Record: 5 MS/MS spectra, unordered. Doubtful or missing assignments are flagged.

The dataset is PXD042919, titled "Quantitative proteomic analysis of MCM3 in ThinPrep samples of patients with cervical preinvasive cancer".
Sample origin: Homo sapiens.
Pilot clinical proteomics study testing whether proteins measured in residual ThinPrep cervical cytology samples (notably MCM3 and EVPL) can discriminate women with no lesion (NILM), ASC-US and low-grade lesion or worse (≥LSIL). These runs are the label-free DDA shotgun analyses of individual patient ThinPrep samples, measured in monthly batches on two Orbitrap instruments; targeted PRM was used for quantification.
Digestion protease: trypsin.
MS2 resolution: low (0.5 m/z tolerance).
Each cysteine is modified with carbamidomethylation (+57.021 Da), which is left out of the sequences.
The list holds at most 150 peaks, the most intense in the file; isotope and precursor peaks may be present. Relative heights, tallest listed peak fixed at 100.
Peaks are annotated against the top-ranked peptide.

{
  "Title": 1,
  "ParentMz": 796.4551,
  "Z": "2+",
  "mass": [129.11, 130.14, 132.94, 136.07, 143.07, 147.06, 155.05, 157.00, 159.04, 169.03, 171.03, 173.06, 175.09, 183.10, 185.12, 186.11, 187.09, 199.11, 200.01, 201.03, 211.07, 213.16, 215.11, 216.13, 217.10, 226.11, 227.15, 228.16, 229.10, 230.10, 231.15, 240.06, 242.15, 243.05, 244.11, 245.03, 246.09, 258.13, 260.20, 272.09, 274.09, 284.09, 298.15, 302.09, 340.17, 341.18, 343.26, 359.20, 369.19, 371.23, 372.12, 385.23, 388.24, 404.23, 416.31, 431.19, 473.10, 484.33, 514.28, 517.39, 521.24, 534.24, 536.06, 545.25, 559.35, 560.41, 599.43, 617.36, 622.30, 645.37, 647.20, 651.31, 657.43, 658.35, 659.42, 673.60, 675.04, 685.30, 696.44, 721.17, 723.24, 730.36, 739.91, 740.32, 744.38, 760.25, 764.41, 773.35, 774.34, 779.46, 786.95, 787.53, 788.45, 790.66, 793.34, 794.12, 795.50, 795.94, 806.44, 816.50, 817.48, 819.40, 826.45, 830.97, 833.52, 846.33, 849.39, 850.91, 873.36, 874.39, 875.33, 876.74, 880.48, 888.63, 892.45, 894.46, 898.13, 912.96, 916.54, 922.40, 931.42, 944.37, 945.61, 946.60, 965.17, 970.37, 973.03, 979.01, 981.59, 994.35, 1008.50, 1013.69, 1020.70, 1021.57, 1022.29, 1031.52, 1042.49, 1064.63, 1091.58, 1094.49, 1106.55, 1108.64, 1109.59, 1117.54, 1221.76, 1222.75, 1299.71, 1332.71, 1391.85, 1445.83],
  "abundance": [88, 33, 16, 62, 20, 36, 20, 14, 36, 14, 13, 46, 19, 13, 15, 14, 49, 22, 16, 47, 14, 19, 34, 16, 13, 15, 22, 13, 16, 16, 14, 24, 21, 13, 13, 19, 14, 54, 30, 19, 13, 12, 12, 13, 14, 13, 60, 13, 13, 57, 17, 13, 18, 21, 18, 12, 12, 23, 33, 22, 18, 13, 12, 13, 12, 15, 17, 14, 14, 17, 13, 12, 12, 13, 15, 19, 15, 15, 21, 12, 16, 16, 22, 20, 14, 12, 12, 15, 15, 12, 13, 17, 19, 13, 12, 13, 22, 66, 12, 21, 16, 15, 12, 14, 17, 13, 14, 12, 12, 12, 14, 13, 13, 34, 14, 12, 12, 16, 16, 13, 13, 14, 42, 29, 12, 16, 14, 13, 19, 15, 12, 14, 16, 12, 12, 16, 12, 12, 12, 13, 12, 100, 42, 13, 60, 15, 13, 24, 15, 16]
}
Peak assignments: 129.11 is y1-18; 136.07 is immonium Y; 147.06 is y1; 173.06 is a2; 183.10 is b2-18; 201.03 is b2; 230.10 is a3; 240.06 is b3-18; 242.15 is y2-18; 258.13 is b3; 260.20 is y2; 343.26 is a4; 359.20 is y3; 371.23 is b4; 372.12 is b4 isotope; 416.31 is y4; 484.33 is b5; 787.53 is precursor-18^2; 816.50 is y7; 945.61 is y8; 946.60 is y8 isotope; 1091.58 is y9-17; 1108.64 is y9; 1109.59 is y9 isotope; 1221.76 is y10; 1222.75 is y10 isotope; 1332.71 is b12; 1391.85 is y12; 1445.83 is b13
Proposed peptide: ISGLIYEE(me)TRGVLK 75% / ISGLIYEETR(me)GVLK 10% / ISGLIYE(me)ETRGVLK 5%
Neutral mass: 1590.896 Da

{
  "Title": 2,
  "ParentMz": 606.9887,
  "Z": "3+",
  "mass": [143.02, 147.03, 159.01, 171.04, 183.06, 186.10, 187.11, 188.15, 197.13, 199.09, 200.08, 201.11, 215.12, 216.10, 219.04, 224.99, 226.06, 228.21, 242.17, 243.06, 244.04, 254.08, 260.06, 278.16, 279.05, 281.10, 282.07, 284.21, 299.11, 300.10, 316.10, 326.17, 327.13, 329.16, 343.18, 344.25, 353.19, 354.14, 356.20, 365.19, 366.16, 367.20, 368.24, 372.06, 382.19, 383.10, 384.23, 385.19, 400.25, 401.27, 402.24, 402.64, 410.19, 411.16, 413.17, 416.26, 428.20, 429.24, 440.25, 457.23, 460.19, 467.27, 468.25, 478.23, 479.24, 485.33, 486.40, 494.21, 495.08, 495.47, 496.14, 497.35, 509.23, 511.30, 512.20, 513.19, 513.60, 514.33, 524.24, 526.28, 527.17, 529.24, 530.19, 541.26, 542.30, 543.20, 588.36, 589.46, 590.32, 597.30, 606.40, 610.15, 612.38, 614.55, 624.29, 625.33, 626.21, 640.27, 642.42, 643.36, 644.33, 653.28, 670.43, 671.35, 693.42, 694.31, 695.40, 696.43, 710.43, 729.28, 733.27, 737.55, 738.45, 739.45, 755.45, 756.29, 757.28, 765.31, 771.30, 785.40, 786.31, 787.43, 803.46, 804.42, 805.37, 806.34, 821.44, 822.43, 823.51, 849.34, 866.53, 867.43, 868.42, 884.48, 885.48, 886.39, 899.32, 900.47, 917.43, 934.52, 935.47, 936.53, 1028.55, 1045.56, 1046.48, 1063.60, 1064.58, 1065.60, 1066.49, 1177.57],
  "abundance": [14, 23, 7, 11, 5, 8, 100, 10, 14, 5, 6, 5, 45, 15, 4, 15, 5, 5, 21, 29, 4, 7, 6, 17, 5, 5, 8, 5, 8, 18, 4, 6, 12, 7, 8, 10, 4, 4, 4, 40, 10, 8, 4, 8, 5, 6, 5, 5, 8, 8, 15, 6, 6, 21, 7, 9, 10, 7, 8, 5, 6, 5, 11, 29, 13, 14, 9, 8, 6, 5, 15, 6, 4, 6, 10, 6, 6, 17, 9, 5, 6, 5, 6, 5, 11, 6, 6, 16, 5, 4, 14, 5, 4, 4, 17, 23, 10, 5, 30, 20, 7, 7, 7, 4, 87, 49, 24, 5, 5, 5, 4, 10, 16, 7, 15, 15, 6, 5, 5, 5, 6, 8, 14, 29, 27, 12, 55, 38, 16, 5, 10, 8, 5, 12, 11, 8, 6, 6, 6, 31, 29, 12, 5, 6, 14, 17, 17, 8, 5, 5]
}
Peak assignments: 147.03 is y1; 187.11 is a2; 197.13 is b2-18; 215.12 is b2; 278.16 is y2; 326.17 is b3-18; 327.13 is b3-17; 344.25 is b3; 365.19 is y3; 366.16 is y3 isotope; 468.25 is y8^2; 478.23 is y4; 514.33 is b5; 588.36 is y5-18; 625.33 is b6-18; 626.21 is b6-18 isotope; 693.42 is y6; 694.31 is y6 isotope; 738.45 is y13^2 or b7-18; 804.42 is y7-17; 821.44 is y7; 822.43 is y7 isotope; 934.52 is y8; 1063.60 is y9
Proposed peptide: TLQ(deam)GLEIELQSQLSMK 45% / TIQ(deam)GLEIELQSQLSMK 45%
Neutral mass: 1817.944 Da

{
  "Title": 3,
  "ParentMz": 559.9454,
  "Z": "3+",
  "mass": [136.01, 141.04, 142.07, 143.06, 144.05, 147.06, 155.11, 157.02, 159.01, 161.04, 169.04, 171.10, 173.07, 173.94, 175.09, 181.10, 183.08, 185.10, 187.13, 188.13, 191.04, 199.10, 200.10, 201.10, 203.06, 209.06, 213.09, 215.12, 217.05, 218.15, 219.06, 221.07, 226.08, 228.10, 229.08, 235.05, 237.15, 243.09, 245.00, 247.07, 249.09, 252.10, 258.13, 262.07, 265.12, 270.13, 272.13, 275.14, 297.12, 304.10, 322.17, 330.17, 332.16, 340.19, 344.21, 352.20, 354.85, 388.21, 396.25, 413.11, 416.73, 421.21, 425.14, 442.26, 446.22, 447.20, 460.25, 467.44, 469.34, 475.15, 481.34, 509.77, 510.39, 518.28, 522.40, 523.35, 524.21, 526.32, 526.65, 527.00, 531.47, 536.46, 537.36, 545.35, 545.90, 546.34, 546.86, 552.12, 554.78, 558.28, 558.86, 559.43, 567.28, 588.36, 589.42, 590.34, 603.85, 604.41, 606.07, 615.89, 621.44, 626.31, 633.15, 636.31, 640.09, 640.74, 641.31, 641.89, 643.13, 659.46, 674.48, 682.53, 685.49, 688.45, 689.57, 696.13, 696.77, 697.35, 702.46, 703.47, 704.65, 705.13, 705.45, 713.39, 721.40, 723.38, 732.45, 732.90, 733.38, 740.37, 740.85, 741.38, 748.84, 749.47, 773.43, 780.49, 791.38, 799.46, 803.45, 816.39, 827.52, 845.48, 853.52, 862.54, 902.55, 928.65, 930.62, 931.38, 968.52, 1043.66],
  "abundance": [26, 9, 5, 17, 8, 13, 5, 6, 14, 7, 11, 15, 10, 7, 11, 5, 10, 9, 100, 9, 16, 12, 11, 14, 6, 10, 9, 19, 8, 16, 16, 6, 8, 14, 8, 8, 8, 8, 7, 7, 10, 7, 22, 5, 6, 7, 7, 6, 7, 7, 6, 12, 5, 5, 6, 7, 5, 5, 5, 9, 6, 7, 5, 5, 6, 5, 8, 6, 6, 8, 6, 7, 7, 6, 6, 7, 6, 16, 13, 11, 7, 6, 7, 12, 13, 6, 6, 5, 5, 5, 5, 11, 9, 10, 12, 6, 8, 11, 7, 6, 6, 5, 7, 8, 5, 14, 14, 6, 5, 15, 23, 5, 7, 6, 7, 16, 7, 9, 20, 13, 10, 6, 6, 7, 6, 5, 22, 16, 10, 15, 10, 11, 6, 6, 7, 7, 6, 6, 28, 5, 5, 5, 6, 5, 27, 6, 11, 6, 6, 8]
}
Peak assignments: 161.04 is y1; 171.10 is a2; 199.10 is b2; 270.13 is b3; 545.35 is b5; 567.28 is y10^2; 640.74 is y11^2; 740.37 is y13^2
Proposed peptide: TPAQFDADELRAAMK(me) 25% / TPAQFDADELR(me)AAMK 10%
Neutral mass: 1676.814 Da

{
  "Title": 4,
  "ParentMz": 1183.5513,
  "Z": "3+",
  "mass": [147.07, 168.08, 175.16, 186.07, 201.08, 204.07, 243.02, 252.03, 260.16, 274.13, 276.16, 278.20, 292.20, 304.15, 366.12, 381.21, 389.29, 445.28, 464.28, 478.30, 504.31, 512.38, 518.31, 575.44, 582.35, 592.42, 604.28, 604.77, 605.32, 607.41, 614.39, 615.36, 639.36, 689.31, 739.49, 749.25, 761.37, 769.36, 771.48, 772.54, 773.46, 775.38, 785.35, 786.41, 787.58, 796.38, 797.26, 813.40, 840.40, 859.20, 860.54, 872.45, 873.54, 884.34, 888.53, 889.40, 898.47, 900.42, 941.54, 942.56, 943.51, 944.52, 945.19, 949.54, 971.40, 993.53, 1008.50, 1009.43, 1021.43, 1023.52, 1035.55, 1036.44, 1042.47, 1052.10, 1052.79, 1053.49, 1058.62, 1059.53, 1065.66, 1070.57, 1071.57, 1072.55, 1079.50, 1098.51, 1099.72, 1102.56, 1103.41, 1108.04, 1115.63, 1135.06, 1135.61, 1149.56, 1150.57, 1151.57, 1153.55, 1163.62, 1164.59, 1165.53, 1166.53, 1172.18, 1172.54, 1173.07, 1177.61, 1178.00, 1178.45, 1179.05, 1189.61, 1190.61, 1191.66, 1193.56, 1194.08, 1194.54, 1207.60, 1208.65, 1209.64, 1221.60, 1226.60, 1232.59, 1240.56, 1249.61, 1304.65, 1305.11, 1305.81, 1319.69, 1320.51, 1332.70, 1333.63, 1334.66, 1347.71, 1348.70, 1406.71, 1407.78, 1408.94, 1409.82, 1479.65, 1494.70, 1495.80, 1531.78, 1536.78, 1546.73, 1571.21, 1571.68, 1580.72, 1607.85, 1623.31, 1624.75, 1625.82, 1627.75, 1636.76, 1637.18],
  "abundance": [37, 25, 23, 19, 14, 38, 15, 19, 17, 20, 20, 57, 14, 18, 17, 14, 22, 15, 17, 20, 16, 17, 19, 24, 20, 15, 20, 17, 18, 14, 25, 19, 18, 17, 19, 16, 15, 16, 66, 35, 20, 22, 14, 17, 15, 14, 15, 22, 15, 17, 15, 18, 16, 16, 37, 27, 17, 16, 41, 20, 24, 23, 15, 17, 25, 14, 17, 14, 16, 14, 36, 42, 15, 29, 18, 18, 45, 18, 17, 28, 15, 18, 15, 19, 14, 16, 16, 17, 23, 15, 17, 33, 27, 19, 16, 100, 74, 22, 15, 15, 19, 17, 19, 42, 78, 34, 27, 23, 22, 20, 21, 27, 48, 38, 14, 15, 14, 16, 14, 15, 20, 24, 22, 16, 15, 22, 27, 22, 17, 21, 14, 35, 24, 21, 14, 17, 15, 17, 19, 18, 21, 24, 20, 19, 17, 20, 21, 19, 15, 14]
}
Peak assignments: 147.07 is y1; 260.16 is y2-18; 278.20 is y2; 304.15 is b2; 464.28 is b3; 478.30 is y4; 518.31 is b8^2; 582.35 is b9^2; 592.42 is y5; 739.49 is y6; 775.38 is b6; 840.40 is y7; 888.53 is b7; 898.47 is b15^2; 941.54 is y8; 942.56 is y8 isotope; 971.40 is y17^2; 1035.55 is b8; 1053.49 is y9-17 or b27^3; 1070.57 is y9; 1071.57 is y9 isotope; 1163.62 is b9; 1164.59 is b9 isotope; 1189.61 is y10-18; 1193.56 is y21^2; 1207.60 is y10; 1208.65 is y10 isotope; 1304.65 is b22^2; 1347.71 is b11; 1494.70 is b12 or y26^2; 1607.85 is b13; 1623.31 is y28^2; 1624.75 is y14; 1625.82 is y14 isotope
Proposed peptide: FRCPE(me)ALFQPSFLGMESCGIHETTFNSIMK 85%
Modifications: methylation on E5 | Calculated monoisotopic mass: 3547.6397 Da | Bonds covered: 19 of 29 | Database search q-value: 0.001 | Neutral mass: 3547.632 Da

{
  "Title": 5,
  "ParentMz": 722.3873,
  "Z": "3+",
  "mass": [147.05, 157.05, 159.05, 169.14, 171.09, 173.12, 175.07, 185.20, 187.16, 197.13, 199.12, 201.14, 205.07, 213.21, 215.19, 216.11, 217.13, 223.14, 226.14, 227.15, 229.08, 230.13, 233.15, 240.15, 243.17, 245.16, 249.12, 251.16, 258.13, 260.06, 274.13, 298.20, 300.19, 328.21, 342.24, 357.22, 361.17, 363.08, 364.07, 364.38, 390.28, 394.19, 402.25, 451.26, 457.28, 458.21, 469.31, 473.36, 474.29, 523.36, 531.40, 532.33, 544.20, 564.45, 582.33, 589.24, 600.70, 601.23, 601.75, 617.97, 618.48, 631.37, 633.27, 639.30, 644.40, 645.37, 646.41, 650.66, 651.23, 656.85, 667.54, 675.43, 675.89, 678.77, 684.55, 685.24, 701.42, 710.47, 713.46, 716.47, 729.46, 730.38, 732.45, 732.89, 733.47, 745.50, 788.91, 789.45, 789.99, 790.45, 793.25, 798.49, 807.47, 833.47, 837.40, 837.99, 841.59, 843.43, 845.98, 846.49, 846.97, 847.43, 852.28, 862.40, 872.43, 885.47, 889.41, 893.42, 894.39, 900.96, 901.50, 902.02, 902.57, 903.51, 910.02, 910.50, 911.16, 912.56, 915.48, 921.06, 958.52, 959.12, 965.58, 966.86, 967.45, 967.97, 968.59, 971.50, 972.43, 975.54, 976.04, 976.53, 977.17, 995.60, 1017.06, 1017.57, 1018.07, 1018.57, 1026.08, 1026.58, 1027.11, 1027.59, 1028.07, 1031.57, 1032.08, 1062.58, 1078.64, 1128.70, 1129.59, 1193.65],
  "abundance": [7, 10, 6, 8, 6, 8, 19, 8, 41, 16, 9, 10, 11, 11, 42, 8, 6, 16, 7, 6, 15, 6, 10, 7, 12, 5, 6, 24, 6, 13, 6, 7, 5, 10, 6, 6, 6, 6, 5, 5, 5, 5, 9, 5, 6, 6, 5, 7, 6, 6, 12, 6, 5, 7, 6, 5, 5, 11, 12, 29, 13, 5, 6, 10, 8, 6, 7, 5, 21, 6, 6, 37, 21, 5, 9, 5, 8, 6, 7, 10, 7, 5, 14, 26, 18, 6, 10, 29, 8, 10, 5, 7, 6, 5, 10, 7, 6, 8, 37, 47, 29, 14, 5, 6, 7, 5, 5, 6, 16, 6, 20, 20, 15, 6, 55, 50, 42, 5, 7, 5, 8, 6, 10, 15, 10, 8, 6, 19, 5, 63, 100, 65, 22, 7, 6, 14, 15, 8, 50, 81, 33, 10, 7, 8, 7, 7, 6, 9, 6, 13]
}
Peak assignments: 157.05 is y1-18; 175.07 is y1; 187.16 is a2; 197.13 is b2-18; 215.19 is b2; 274.13 is y2; 328.21 is b3-18; 402.25 is y3; 531.40 is y4; 617.97 is y10^2; 644.40 is y5; 675.43 is y11^2; 701.42 is b6; 732.89 is y12^2; 788.91 is y13^2; 807.47 is y6; 845.98 is y14^2; 894.39 is y7; 910.02 is y15^2; 965.58 is y8; 975.54 is y16^2; 1026.08 is y17^2; 1078.64 is y9
Proposed peptide: ITMQNLNDRLASYLEKVR via the M+1 peak 75% / ITMQNLN(deam)DRLASYLEKVR 10%
Neutral mass: 2164.140 Da (M+1 peak)